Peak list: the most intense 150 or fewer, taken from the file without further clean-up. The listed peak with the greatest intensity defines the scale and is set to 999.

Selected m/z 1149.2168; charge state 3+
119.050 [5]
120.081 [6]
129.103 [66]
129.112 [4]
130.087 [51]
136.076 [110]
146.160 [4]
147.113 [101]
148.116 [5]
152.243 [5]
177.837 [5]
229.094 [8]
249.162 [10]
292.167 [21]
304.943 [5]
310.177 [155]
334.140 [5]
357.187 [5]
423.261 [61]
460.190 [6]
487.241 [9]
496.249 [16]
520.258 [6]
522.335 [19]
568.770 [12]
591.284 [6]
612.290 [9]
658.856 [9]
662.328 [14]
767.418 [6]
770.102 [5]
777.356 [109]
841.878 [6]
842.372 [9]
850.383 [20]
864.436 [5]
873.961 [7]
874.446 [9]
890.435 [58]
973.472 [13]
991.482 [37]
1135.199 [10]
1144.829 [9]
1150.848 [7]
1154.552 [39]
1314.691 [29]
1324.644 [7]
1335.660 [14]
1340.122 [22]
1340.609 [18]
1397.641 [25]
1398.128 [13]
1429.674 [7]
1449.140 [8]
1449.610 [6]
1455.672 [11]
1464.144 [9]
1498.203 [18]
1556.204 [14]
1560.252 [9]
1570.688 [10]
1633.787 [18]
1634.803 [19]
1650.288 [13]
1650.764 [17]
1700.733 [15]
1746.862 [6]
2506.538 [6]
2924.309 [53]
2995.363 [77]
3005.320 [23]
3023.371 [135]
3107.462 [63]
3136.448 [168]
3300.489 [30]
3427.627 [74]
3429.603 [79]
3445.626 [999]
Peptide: REAYAADITYSTNNELGFDYLRDNMVLYK (firm, 99%)
PTMs: none
Molecular formula: C153H229N39O50S
Precursor mass error: -0.3 ppm
Intensity explained: 81%
Backbone bonds with an ion: 17 of 28
Organism: Bacillus subtilis
Observed mass: 3444.629 Da
Order not fixed by the main ion series: R1-A3, S11-N14, G17-D19, Y20-D23, N24-M25
Ions assigned: 120.081 = immonium F | 129.103 = y1-H2O | 129.112 = a1 | 130.087 = y1-NH3 | 136.076 = immonium Y | 147.113 = y1 | 148.116 = y1 isotope | 229.094 = NN internal | 292.167 = y2-H2O | 310.177 = y2 | 357.187 = b3 | 423.261 = y3 | 460.190 = DNMV internal | 487.241 = b9-H2O^2 | 496.249 = b9^2 | 520.258 = b4 | 522.335 = y4 | 568.770 = b10-H2O^2 | 591.284 = b5 | 612.290 = b11-H2O^2 | 662.328 = b6 | 767.418 = y6 | 777.356 = b7 | 841.878 = b15-NH3^2 | 842.372 = b15-NH3^2 isotope | 850.383 = b15^2 | 864.436 = y7-H2O | 873.961 = y14^2 | 890.435 = b8 | 973.472 = b9-H2O | 991.482 = b9 | 1154.552 = b10 | 1314.691 = y10 | 1324.644 = b12-H2O | 1340.122 = b23^2 | 1560.252 = b27-NH3^2 | 1570.688 = b14 | 1633.787 = y13 | 1634.803 = y13 isotope | 1650.288 = b28^2 | 1746.862 = y14 | 2924.309 = b25 | 3005.320 = b26-H2O | 3023.371 = b26 | 3136.448 = b27 | 3445.626 = parent

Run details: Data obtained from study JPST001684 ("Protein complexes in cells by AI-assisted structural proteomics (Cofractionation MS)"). The sample is from Bacillus subtilis subsp. subtilis str. 168. Sample details: strain: 168. Proteins were cut into peptides with trypsin. Analysis was carried out on Q Exactive.